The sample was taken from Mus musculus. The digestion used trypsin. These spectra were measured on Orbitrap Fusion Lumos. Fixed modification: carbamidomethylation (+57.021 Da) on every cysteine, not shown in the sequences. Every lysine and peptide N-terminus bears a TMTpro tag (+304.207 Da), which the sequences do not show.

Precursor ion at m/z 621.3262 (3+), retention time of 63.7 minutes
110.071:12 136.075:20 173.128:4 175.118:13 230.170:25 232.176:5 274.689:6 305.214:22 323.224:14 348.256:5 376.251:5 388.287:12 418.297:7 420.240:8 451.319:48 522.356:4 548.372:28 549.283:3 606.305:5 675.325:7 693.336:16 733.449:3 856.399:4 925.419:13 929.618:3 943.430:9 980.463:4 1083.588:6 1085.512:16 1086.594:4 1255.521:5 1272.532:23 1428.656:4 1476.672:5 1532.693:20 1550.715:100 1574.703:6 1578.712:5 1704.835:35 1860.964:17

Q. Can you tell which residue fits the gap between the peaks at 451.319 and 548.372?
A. Gap: 97.053 | Match: proline (P) | Residue mass: 97.053

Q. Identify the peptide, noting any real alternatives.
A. DEGSYSLEEPK, 99%

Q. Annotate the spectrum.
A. 136.075: imm(Y), 274.689: y2^2+, 305.214: tag ion, 420.240: b1, 451.319: y1, 548.372: y2, 549.283: b2, 606.305: b3, 675.325: b4-H2O, 693.336: b4, 856.399: b5, 925.419: b6-H2O, 943.430: b6

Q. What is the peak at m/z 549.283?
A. That's b2 at m/z 549.283, in other words the first 2 residues (DE), charge 1+.

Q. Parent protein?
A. Syndecan-1 (Sdc1, P18828), residues 283 to 293.

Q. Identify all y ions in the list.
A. y1 and y2.